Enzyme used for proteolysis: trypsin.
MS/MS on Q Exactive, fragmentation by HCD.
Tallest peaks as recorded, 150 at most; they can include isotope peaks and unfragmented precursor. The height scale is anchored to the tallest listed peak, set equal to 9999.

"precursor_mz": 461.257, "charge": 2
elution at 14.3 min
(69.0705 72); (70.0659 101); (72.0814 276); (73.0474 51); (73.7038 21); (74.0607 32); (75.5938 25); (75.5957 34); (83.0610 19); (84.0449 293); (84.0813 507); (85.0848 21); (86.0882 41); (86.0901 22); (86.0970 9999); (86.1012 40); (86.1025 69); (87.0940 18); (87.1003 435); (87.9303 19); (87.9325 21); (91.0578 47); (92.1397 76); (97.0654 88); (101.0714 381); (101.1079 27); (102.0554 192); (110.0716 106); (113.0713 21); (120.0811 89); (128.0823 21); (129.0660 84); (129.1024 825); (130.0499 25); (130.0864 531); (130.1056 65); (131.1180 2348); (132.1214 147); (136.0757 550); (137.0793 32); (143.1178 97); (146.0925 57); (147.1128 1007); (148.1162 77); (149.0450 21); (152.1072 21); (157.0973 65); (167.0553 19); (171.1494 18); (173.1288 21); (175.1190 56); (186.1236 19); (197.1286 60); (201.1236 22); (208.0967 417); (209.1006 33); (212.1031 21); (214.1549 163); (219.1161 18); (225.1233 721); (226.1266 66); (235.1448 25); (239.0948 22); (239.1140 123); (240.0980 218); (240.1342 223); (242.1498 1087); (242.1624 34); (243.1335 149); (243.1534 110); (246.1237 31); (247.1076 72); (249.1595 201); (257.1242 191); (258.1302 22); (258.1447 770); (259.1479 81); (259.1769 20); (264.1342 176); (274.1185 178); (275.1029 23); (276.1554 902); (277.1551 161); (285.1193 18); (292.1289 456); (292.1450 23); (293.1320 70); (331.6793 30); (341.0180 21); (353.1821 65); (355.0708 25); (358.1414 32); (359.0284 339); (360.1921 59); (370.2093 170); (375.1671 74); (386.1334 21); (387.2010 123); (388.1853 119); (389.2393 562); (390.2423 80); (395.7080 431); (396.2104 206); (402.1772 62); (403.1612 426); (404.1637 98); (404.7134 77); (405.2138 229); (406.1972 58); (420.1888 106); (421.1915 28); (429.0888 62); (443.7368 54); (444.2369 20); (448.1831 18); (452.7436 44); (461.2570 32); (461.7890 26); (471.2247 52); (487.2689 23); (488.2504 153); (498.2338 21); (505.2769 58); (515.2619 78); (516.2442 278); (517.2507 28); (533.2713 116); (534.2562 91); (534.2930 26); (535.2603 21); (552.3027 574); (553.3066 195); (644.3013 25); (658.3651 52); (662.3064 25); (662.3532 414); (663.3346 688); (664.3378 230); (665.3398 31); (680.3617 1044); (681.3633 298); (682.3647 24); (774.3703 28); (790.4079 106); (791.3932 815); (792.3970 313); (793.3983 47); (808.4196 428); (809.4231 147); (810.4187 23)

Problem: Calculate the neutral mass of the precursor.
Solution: Neutral mass = 2 × (m/z − 1.00728) = 920.499 Da.

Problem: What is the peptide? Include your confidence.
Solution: LQQYIEK
Chance of being right: 0.99

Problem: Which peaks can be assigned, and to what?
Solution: 84.0449 (Imm-E-H2O), 84.0813 (Imm-K-NH3), 85.0848 (Imm-K-NH3+i), 86.0970 (Imm-L/I), 101.0714 (Imm-Q), 101.1079 (Imm-K), 102.0554 (Imm-E), 129.1024 (y1-H2O), 130.0864 (y1-NH3), 130.1056 (y1-H2O+i), 136.0757 (Imm-Y), 137.0793 (Imm-Y+i), 147.1128 (y1), 148.1162 (y1+i), 214.1549 (a2), 225.1233 (b2-NH3), 226.1266 (b2-NH3+i), 242.1498 (b2), 243.1335 (internal IE), 243.1534 (b2+i), 249.1595 (internal YI-CO), 257.1242 (internal QQ), 258.1302 (internal QQ+i), 258.1447 (y2-H2O), 259.1479 (y2-H2O+i), 264.1342 (internal QY-CO), 276.1554 (y2), 277.1551 (internal YI), 292.1289 (internal QY), 293.1320 (internal QY+i), 331.6793 (y5-H2O^2), 353.1821 (b3-NH3), 370.2093 (b3), 388.1853 (internal YIE-H2O), 389.2393 (y3), 390.2423 (y3+i), 395.7080 (y6-H2O^2), 396.2104 (y6-H2O^2+i), 404.7134 (y6^2), 405.2138 (internal QYI), 406.1972 (internal YIE), 420.1888 (internal QQY), 421.1915 (internal QQY+i), 452.7436 (precursor-NH3^2), 461.2570 (precursor^2), 505.2769 (a4), 515.2619 (b4-H2O), 516.2442 (b4-NH3), 517.2507 (b4-NH3+i), 533.2713 (b4), 534.2562 (internal QYIE), 534.2930 (y4-H2O), 535.2603 (internal QYIE+i), 552.3027 (y4), 553.3066 (y4+i), 662.3532 (y5-H2O), 663.3346 (y5-NH3), 664.3378 (y5-NH3+i), 665.3398 (y5-NH3+2i), 680.3617 (y5), 681.3633 (y5+i), 682.3647 (y5+2i), 790.4079 (y6-H2O), 791.3932 (y6-NH3), 792.3970 (y6-NH3+i), 793.3983 (y6-NH3+2i), 808.4196 (y6), 809.4231 (y6+i)

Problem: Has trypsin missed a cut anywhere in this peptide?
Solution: No.

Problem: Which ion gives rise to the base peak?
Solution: The peak at m/z 86.0970 is Imm-L/I: the immonium ion of leucine or isoleucine.

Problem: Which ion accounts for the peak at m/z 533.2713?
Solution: You are looking at b4 at m/z 533.2713, which corresponds to the first 4 residues (LQQY), charge 1+.

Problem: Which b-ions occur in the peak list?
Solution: b2, b3 and b4.